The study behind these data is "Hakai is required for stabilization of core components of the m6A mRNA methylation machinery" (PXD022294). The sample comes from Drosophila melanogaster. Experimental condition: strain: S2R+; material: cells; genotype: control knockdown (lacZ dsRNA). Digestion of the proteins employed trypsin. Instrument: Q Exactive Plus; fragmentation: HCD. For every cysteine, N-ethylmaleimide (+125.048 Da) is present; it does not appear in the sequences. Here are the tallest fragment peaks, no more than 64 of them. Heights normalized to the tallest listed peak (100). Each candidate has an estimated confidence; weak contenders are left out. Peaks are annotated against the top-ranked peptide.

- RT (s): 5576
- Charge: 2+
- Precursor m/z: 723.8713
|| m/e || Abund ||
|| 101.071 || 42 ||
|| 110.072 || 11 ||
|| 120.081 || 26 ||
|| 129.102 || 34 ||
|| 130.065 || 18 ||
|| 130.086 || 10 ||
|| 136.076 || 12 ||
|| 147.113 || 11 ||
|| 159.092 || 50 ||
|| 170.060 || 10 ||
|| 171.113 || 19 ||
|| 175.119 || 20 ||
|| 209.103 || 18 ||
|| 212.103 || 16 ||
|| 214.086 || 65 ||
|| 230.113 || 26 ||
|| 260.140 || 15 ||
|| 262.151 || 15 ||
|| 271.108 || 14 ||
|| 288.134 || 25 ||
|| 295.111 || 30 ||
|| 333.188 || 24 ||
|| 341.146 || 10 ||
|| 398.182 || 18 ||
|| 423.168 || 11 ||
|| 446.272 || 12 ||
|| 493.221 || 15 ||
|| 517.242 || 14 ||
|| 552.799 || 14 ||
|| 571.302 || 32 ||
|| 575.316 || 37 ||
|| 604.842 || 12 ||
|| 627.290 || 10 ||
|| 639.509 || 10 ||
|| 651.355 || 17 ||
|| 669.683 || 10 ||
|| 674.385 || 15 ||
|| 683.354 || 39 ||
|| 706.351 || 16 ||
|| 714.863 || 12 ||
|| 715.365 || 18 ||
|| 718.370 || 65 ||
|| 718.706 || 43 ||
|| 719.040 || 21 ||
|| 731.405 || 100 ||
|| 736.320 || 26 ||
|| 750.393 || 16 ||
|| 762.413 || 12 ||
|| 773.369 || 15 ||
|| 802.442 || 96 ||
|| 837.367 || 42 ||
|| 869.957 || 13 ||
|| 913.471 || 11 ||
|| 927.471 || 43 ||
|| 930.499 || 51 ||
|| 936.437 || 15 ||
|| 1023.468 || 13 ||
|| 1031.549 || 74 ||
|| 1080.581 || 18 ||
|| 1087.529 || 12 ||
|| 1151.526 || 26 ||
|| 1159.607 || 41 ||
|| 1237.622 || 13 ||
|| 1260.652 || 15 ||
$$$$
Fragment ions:
y1: 175.119
y2: 262.151
y3: 333.188
y4: 446.272
y5: 575.316
y6: 674.385
y7: 731.405
y8: 802.442
y9: 930.499
y10: 1031.549
y11: 1159.607
y12: 1260.652
b2: 288.134
b4: 517.242
y9-17: 913.471
y11-18^2: 571.302
b3-18: 398.182
b5-18: 627.290
a2: 260.140
parent-18^2: 714.863
int. TQ-18: 212.103
int. TQ: 230.113
immonium Q: 101.071
immonium W: 159.092
parent-18^2 isotope: 715.365
Suggested sequence: WTQTQAGVEIASR
Probability: 99%
Lower-ranked matches: none found
Elemental formula: C62H99N19O21; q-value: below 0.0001; Protein match: DNA polymerase theta (PolQ, O18475); Protein's organism: Drosophila melanogaster; Neutral mass: 1445.728 Da